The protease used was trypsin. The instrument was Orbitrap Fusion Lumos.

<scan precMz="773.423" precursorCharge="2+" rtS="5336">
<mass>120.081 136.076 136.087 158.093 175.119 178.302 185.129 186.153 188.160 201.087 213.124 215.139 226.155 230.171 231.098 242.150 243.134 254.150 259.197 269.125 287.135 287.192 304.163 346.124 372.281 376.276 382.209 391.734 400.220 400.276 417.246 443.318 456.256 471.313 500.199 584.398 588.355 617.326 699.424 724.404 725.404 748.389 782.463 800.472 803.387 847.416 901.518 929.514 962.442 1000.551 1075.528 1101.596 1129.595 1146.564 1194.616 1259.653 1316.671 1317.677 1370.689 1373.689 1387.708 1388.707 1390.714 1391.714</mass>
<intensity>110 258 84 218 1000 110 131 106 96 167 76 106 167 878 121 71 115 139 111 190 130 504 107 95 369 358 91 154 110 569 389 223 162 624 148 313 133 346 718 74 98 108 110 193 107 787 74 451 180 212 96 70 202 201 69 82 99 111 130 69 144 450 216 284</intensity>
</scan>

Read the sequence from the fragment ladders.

In neutral form, the 2+ precursor at m/z 773.423 has a mass of 1544.831 Da.

y series (read from the C-terminus; start 19.018, water plus a proton):
y1 175.119: +156.101 = R
y2 304.163: +129.044 = E
y3 417.246: +113.083 = L/I
y5 617.326: +200.080 = maybe A + E; order not shown
y7 847.416: +230.090 = maybe E + T, or M + V; order not shown
y8 962.442: +115.026 = D
y9 1075.528: +113.086 = L/I
y10 1146.564: +71.036 = A
y11 1259.653: +113.089 = L/I
From the last y ion to the intact peptide (MH+): 286.19 = G with the terminal +229.16

b ladder as read from the N-terminus, with a proton (1.007) as the base:
b1 287.192: +286.185 = G with the terminal +229.16
b2 400.276: +113.084 = L/I
b3 471.313: +71.037 = A
b4 584.398: +113.085 = L/I
b5 699.424: +115.026 = D
b6 800.472: +101.048 = T
b7 929.514: +129.042 = E
b8 1000.551: +71.037 = A
b9 1129.595: +129.044 = E
Remainder from the last b ion to MH+ minus water: 398.23 = an unassigned stretch

Matched peptide: [TMT6plex]-GLALDTEAELER. Calculated mass: 1544.825 Da. These steps cannot tell L from I.

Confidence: 0.99
Peaks accounted for:
y1: 175.12
y2: 304.16
y3: 417.25
y5: 617.33
y7: 847.42
y8: 962.44
y9: 1075.53
y10: 1146.56
y11: 1259.65
b1: 287.19
b2: 400.28
b3: 471.31
b4: 584.40
b5: 699.42
b6: 800.47
b7: 929.51
b8: 1000.55
b9: 1129.60
y1-NH3: 158.09
y2-NH3: 287.14
y3-NH3: 400.22
b6-H2O: 782.46
a1: 259.20
a2: 372.28
a3: 443.32
a7: 901.52
a9: 1101.60
int. LA: 185.13
int. EA: 201.09
int. EL-CO: 215.14
int. TE: 231.10
int. EL: 243.13
int. DTE: 346.12
cleaved tag: 230.17